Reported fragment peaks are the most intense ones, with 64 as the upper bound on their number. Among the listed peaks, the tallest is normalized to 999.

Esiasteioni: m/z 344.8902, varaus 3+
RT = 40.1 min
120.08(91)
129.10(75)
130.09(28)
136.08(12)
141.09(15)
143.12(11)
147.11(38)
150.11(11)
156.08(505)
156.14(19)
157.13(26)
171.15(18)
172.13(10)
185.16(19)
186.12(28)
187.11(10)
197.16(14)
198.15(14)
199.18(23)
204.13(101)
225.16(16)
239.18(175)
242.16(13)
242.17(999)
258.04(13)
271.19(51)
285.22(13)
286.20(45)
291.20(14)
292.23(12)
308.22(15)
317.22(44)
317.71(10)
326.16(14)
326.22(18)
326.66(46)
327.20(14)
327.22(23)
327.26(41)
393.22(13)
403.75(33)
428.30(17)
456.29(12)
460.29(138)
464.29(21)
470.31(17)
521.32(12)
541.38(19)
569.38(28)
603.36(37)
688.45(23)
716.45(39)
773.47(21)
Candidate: IIRSVFLGK, confident, 99%
Elemental formula: C49H85N13O11; Calculated mass: 1031.6492 Da; Intensity explained: 25%; Bonds covered: 7 of 8; From protein: 6-phosphogluconate dehydrogenase, decarboxylating (PGD, P52209); Precursor neutral mass: 1031.649 Da
Explained peaks: 147.11: y1 | 204.13: y2 | 317.22: y3 | 464.29: y4 | 403.75: y7²⁺ | 460.29: y8²⁺ | 470.31: b4 | 569.38: b5 | 716.45: b6 | 129.10: y1-H2O | 130.09: y1-NH3 | 186.12: y2-H2O | 187.11: y2-NH3 | 199.18: a2 | 541.38: a5 | 688.45: a6 | 120.08: immonium F

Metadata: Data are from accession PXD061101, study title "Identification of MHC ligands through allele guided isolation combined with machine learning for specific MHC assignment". Taxonomy: Homo sapiens. W6/32 immunoprecipitation of MHC class I from CHAPS lysates, TFA elution, split onto C18 Sep-Pak with 5/20/35/50% ACN or sequential elution, C18 desalting; nanoLC (EASY-nLC 1200, C18-AQ, 44 min) on Orbitrap Exploris 480 / Q Exactive, DDA. Experimental condition: strain: LP-1; material: cell line MHC class I immunopeptides; extract: 50% acetonitrile C18 elution. The peptides went into the measurement without being digested by a protease. Fragmentation method: HCD.